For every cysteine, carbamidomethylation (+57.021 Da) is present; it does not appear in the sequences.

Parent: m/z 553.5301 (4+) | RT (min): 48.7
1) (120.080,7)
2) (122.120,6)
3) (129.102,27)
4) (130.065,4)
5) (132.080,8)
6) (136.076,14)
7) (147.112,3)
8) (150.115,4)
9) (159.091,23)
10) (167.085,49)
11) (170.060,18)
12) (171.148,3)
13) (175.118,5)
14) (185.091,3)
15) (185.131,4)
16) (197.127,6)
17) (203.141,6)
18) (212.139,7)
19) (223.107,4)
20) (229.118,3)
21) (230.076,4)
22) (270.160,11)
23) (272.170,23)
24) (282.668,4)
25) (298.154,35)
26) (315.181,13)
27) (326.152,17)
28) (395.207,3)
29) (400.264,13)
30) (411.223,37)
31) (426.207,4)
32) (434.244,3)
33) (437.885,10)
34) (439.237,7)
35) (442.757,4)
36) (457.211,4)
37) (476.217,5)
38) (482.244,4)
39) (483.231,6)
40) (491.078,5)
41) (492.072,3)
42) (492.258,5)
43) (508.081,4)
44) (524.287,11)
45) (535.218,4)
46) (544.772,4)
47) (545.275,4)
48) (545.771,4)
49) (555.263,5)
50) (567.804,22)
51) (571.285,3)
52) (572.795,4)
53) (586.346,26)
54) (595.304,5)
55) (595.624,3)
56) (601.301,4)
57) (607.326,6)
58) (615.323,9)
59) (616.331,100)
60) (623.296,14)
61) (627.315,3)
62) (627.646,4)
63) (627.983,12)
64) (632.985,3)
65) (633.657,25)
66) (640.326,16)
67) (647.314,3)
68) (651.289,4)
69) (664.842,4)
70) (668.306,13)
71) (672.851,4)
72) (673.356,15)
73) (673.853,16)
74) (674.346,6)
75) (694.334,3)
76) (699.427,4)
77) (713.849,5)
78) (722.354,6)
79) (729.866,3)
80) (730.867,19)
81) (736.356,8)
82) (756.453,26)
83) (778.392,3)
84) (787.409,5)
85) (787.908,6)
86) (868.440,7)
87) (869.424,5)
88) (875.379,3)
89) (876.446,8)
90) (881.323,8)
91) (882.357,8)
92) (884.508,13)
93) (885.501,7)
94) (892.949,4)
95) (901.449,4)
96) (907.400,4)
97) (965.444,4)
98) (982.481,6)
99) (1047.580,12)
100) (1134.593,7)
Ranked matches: no confident match

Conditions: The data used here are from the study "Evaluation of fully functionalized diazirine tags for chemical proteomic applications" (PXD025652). Sample origin: Homo sapiens. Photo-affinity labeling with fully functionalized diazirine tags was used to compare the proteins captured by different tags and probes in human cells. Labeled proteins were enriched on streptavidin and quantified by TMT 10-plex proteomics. Enzymatic digestion was performed using trypsin. The instrument in this experiment was Orbitrap Fusion Lumos; ions were fragmented by HCD.